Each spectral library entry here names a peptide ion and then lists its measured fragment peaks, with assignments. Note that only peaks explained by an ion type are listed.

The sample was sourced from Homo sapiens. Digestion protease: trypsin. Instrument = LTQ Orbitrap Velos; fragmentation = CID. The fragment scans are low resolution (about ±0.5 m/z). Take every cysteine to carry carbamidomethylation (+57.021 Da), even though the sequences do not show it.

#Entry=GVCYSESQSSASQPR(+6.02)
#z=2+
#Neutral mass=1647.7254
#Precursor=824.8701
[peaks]
278.23  33 y2
493.23  67 y4
564.36  29 y5
567.16  21 b5
651.37  46 y6
652.36  18 y6 iso1
720.39  16 y7-H2O
738.25  100 y7
739.28  23 y7 iso1
747.01  30 y13++
866.51  42 y8
911.32  17 b8
953.52  90 y9
954.58  45 y9 iso1
998.39  17 b9
1082.54  27 y10
1156.43  18 b11
1169.46  43 y11
1170.46  36 y11 iso1
1243.36  16 b12
1332.53  28 y12
1353.64  15 b13-H2O
1371.50  45 b13
1372.49  44 b13 iso1
END
ID confidence: secure, 99%

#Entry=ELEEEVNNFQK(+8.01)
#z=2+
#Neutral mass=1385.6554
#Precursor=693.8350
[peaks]
354.16  9 b3-H2O
430.21  14 y3
483.26  10 b4-H2O
544.20  22 y4
545.18  7 y4 iso1
612.18  15 b5-H2O
629.42  6 y10++
630.29  7 b5
641.28  21 y5-NH3
658.27  100 y5
659.26  33 y5 iso1
711.21  7 b6-H2O
729.18  6 b6
740.33  11 y6-NH3
757.40  58 y6
758.32  19 y6 iso1
869.35  6 y7-NH3
886.35  39 y7
887.35  12 y7 iso1
998.38  5 y8-NH3
1015.32  20 y8
1016.37  13 y8 iso1
1086.32  9 b9-H2O
1144.39  16 y9
1145.50  8 y9 iso1
1232.47  6 b10
1233.46  6 b10 iso1
END
ID confidence: secure, 99%

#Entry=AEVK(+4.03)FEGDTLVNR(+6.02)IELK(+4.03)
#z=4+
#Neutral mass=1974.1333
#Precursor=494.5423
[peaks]
173.14  3 a2
201.06  6 b2
264.27  4 y2
559.60  14 y14+++
586.45  9 y15-H2O+++
592.51  100 y15+++
629.82  12 y16-H2O+++ or y16-NH3+++
634.60  9 y11++
635.59  11 y16+++
699.20  4 y12++
772.64  27 y13++
END
ID confidence: secure, 99%